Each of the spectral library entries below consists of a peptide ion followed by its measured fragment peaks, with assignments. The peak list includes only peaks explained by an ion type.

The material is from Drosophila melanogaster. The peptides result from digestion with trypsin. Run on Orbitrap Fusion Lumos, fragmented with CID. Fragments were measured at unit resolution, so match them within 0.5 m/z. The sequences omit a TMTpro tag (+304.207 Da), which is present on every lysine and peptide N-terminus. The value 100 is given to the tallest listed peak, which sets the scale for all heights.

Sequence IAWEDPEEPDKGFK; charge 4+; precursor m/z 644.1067
418.3 9 b1
451.4 29 y1
452.4 9 y1 13C
489.4 7 b2
544.5 10 y4(2+)
552.4 100 y9(3+)
564.4 8 b7-H2O(2+)
573.3 19 b7(2+)
590.6 34 y10(3+)
598.3 14 y2
628.9 11 b8-H2O(2+)
638.0 16 b8(2+)
650.5 79 y6(2+)
655.5 42 y3
675.5 13 b3
714.9 18 y7(2+)
804.5 27 b4
805.5 10 b4 13C
828.1 19 y9(2+)
885.4 10 y10(2+)
919.5 79 b5
920.5 28 b5 13C
1274.7 25 b8
1275.6 11 b8 13C
Match probability: 99%

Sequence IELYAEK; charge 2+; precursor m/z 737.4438
390.3 11 a1
418.3 33 b1
451.4 54 y1
452.5 9 y1 13C
547.4 33 b2
580.3 18 y2
651.4 33 y3
660.4 32 b3
728.5 100 precursor-H2O(2+)
795.5 20 a4
814.5 35 y4
823.5 26 b4
894.5 24 b5
927.6 30 y5
1023.6 27 b6
1056.6 52 y6
Match probability: 99%

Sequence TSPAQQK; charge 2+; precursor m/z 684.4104
378.3 5 a1
406.3 37 b1
451.3 41 y1
475.3 14 b2-H2O
493.3 48 b2
494.2 7 b2 13C
561.4 5 y2-H2O
579.4 21 y2
661.5 24 b4
662.5 12 b4 13C
675.6 100 precursor-H2O(2+)
690.5 4 y3-NH3
707.5 17 y3
778.4 7 y4
789.5 29 b5
875.6 89 y5
876.5 7 y5 13C
917.5 33 b6
962.6 63 y6
963.6 8 y6 13C
Match probability: 99%

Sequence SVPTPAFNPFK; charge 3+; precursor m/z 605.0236
348.4 91 y3(2+)
405.4 21 y4(2+)
429.4 16 b6(2+)
451.3 28 y1
452.3 6 y1 13C
479.0 9 y5(2+)
491.4 22 b2
492.3 7 b2 13C
503.0 35 b7(2+)
560.1 45 b8(2+)
563.2 15 y7(2+)
588.3 74 b3
598.5 16 y2
689.4 36 b4
690.4 17 b4 13C
695.5 100 y3
696.5 48 y3 13C
809.5 15 y4
857.5 15 b6
858.4 8 b6 13C
1004.5 12 b7
1005.6 8 b7 13C
1101.6 7 b8-NH3
1102.6 6 b8-NH3 13C
1118.7 19 b8
1119.6 17 b8 13C
Match probability: 99%